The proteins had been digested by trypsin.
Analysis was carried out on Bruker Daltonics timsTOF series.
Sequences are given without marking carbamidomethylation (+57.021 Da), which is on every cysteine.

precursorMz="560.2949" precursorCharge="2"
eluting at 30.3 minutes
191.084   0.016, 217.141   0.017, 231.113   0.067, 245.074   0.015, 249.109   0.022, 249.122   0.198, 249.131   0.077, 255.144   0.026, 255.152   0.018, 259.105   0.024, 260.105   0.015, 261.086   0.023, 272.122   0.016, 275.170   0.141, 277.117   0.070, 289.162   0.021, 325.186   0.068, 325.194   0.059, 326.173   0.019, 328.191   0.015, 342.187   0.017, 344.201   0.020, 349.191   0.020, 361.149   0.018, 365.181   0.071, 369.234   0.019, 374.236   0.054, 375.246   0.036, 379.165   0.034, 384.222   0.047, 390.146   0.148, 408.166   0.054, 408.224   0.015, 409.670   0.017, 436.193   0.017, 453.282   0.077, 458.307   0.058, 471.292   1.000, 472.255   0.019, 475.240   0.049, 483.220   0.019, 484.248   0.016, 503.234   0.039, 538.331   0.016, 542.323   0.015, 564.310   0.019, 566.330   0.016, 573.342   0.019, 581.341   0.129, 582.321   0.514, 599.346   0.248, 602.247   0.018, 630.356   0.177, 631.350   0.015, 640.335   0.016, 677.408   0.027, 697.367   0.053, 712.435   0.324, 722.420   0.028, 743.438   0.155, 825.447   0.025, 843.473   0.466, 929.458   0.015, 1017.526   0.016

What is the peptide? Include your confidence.
EFMIQPVGAK (99%)

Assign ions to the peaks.
471.292 (y5) | 582.321 (y6-NH3) | 843.473 (y8) | 712.435 (y7) | 599.346 (y6) | 249.122 (a2) | 390.146 (b3-H2O) | 275.170 (y3) | 277.117 (b2) | 325.186 (QPV internal) | 374.236 (y4) | 503.234 (b4-H2O) | 259.105 (b2-H2O)

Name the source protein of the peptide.
Enolase (eno, P0A6Q1, Escherichia coli), residues 168 to 177.